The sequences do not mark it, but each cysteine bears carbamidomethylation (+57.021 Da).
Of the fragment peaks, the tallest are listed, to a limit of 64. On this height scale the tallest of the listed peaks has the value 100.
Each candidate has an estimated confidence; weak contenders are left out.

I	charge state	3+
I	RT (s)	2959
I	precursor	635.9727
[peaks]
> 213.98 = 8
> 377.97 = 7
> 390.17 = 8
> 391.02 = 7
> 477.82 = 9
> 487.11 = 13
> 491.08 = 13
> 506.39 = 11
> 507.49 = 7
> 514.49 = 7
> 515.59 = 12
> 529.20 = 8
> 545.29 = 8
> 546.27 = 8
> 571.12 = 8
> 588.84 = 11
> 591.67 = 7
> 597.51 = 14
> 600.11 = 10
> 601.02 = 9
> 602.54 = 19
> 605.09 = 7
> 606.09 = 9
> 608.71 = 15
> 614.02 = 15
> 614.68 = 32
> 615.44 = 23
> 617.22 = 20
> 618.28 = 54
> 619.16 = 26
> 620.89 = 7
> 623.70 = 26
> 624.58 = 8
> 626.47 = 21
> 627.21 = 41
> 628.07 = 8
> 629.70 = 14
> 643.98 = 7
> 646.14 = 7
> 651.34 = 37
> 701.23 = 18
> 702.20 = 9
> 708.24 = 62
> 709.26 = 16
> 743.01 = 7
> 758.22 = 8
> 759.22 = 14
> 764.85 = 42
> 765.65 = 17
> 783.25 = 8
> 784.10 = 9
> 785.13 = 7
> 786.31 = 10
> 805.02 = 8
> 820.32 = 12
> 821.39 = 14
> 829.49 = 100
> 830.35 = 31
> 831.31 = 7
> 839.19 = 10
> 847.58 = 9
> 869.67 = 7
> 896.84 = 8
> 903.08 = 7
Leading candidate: TM[Oxidation]EINPDNGIMEELRK (99%)
Modifications: oxidation on M2
Matched intensity: 30%
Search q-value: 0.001
Precursor neutral mass: 1904.896 Da
Fragment ions: 377.97 is b3; 491.08 is b4; 545.29 is y4 or y9(2+); 602.54 is y15(3+) or y10(2+); 605.09 is b5; 651.34 is y11(2+); 708.24 is y12(2+); 764.85 is y13(2+); 829.49 is y14(2+); 903.08 is y15(2+)

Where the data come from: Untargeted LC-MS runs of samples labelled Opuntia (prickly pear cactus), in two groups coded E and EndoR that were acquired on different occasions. The peptides come from proteins digested with trypsin. Fragmentation type: CID. Fragment tolerance: 0.5 m/z.